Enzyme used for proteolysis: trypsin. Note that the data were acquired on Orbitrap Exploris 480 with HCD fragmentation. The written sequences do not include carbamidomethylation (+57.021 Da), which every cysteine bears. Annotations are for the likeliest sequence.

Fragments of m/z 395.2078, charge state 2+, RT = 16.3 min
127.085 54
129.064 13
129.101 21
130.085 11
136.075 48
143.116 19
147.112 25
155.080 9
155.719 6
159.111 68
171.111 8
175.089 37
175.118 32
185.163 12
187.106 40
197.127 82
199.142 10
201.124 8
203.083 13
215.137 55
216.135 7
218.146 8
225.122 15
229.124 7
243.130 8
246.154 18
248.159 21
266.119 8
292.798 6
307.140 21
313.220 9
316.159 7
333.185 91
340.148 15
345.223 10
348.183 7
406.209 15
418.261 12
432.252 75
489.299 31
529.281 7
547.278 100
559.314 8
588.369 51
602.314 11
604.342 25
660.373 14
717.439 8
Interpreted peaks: y1 +R at 175.118; y2 +A at 246.154; y3 +S at 333.185; y4 +V at 432.252; y5 +D at 547.278; b2 +EL at 243.130; y3-NH3 at 316.159; b2-H2O at 225.122; b3-H2O at 340.148; a2 at 215.137
Peptide: ELDVSAR, probability 99%
Chemical formula: C32H56N10O13 | Calculated monoisotopic mass: 788.4028 Da | Matched intensity: 35% | Backbone bonds with an ion: 5 of 6 | Measured neutral mass: 788.401 Da | Order not fixed by the main ion series: E1-L2